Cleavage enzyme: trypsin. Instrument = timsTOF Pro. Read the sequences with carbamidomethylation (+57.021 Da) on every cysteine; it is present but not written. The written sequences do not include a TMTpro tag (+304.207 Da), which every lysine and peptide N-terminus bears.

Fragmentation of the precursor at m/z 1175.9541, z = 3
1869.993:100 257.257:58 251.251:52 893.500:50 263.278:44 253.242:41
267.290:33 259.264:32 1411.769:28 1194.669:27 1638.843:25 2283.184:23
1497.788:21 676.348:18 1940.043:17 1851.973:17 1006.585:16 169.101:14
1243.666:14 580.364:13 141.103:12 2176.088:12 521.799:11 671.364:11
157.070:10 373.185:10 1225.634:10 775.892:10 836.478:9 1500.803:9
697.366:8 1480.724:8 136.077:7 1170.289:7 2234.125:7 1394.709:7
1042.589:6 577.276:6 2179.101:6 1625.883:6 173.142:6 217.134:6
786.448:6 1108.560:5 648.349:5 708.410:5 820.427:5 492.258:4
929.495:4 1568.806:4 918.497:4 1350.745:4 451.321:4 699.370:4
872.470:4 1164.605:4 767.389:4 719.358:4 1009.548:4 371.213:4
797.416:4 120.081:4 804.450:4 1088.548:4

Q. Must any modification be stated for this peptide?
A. None to report.

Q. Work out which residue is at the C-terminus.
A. The residue is lysine (K).

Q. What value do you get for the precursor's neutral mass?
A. 3524.840 Da, calculated as (m/z − 1.00728) × 3.

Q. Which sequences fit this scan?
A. FGLYSGLSNPASSAPFQFGVSTLGQQEK, 0.99

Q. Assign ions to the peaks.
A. 120.081 -> F immonium, 136.077 -> Y immonium, 373.185 -> internal PFQ, 451.321 -> y1, 577.276 -> internal PFQFG, 580.364 -> y2, 676.348 -> internal PFQFGV, 708.410 -> y3, 804.450 -> y12-H2O^2+, 836.478 -> y4, 872.470 -> b5, 893.500 -> y5, 929.495 -> b6, 1006.585 -> y6, 1042.589 -> b7, 1170.289 -> precursor-NH3^3+, 1194.669 -> y8, 1225.634 -> b9-H2O, 1243.666 -> b9, 1350.745 -> y10, 1394.709 -> b11-NH3, 1411.769 -> b11, 1568.806 -> b13-NH3, 1625.883 -> y12, 1638.843 -> b14-H2O, 1851.973 -> y14-H2O, 1869.993 -> y14, 2176.088 -> b18, 2283.184 -> y19

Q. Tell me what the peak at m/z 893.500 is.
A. The ion y5 accounts for m/z 893.500: the last 5 residues (GQQEK), charge 1+.

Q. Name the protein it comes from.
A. Nuclear pore complex protein Nup153 (Nup153, A0A8C2MQX2), residues 973 to 1000; the same sequence is also encoded elsewhere (other genes: 1).

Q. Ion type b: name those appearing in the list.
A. b5, b6, b7, b9, b11 and b18.